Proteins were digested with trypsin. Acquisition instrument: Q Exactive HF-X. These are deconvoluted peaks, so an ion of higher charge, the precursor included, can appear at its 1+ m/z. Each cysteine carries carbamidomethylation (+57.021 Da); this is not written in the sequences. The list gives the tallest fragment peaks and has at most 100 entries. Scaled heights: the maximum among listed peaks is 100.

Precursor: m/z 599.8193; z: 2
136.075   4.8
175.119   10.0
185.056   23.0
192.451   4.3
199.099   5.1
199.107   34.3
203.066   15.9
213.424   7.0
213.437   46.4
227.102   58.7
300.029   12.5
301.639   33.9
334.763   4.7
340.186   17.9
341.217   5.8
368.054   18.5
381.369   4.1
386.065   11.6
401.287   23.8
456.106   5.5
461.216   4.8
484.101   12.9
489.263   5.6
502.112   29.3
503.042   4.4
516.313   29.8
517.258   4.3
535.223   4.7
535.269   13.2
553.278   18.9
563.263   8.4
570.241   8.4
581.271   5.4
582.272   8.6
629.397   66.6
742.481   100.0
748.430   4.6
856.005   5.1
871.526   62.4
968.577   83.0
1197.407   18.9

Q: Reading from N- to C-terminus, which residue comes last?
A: Arginine (R).

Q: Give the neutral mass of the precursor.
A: 1197.624 Da; that is (m/z − 1.00728) times 2.

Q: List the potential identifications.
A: DDPELLDLLR
Match probability: 99%

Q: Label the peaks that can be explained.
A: y1 = 175.119; internal PE-CO = 199.107; a2 = 203.066; internal PE = 227.102; internal PEL = 340.186; y3 = 401.287; y4 = 516.313; b5 = 570.241; y5 = 629.397; y6 = 742.481; y7 = 871.526; y8 = 968.577

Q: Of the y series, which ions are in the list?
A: y1, y3, y4, y5, y6, y7 and y8.

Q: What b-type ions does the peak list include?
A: b5.

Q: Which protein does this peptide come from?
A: T-kininogen 1 isoform X1 (kng1.S, A0A8J1KTU5), residues 265 to 274; number of other genes with the same peptide: 1.

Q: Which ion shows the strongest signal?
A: m/z 742.481 is identified as y6, representing the last 6 residues (LLDLLR), charge 1+.